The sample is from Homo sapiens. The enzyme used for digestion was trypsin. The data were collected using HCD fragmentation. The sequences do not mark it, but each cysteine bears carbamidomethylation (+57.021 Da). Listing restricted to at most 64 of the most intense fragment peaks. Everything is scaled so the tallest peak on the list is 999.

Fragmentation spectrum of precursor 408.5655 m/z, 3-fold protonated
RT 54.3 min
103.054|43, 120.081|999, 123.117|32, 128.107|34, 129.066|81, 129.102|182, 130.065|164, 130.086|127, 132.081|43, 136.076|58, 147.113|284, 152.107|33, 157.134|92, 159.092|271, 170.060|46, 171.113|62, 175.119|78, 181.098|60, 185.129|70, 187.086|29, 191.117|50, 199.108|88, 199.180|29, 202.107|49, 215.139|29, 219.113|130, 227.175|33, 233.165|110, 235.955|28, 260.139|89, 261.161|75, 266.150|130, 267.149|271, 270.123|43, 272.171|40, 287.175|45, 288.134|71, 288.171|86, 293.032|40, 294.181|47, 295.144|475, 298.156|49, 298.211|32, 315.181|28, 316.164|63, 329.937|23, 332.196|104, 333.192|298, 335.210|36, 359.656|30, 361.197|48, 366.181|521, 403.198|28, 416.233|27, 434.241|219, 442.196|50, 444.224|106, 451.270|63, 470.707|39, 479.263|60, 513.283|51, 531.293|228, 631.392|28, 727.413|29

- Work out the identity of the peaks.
  120.081: imm(F) | 366.181: b(3) | 295.144: b(2) | 333.192: y(2) | 147.113: y(1) | 159.092: imm(W) | 267.149: a(2) | 531.293: y(4) | 434.241: y(3) | 129.102: y(1)-H2O | 219.113: FA internal | 266.150: y(4)^2 | 130.086: y(1)-NH3 | 332.196: FAL internal | 157.134: AL-CO internal | 260.139: TW-CO internal | 199.108: TP internal | 288.134: TW internal | 185.129: AL internal | 451.270: a(4) | 316.164: y(2)-NH3 | 171.113: TP-CO internal | 479.263: b(4) | 181.098: TP-H2O internal | 513.283: y(4)-H2O | 191.117: FA-CO internal | 270.123: TW-H2O internal | 227.175: LL internal | 298.211: ALL internal | 199.180: LL-CO internal | 215.139: LT internal | 727.413: y(6)-H2O | 315.181: y(2)-H2O | 416.233: y(3)-H2O

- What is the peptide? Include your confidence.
  FFALLTPTWK
Confidence in the match: 99%

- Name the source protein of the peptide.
  Acrosin-binding protein (ACRBP, Q8NEB7), residues 46 to 55.